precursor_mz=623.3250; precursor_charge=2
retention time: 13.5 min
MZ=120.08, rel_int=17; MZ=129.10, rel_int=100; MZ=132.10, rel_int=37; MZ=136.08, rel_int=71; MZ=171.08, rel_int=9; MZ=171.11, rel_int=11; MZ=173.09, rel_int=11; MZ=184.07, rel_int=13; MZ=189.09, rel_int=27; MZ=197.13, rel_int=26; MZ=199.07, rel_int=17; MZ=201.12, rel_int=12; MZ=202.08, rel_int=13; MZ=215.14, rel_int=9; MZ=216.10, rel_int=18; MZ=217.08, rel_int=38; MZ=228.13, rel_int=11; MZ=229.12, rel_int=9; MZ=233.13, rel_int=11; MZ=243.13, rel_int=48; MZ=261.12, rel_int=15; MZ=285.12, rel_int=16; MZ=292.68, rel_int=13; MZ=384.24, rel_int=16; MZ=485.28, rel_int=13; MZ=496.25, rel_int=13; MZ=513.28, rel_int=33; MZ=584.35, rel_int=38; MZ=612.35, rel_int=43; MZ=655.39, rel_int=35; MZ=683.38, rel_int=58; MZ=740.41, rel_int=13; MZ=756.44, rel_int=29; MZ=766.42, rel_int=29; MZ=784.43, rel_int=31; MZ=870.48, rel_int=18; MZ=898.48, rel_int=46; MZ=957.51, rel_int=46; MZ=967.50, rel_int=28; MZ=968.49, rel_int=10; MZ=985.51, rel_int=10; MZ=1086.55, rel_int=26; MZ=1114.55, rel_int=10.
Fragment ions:
* 132.10 = y1
* 228.13 = b2
* 384.24 = b3
* 513.28 = b4
* 612.35 = b5
* 683.38 = b6
* 784.43 = b7
* 898.48 = b8
* 985.51 = b9
* 1114.55 = b10
* 243.13 = y2-H2O
* 496.25 = b4-NH3
* 766.42 = b7-H2O
* 967.50 = b9-H2O
* 485.28 = a4
* 584.35 = a5
* 655.39 = a6
* 756.44 = a7
* 870.48 = a8
* 957.51 = a9
* 1086.55 = a10
Peptide matches:
- LNREVATNSEL | 0.99
Modifications: none
Precursor mass error: -0.5 ppm
Bonds covered: 9 of 10
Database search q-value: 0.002

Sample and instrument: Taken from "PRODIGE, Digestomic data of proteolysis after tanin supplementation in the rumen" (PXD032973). Source species: Medicago x varia. Enzyme: none (no digestion step).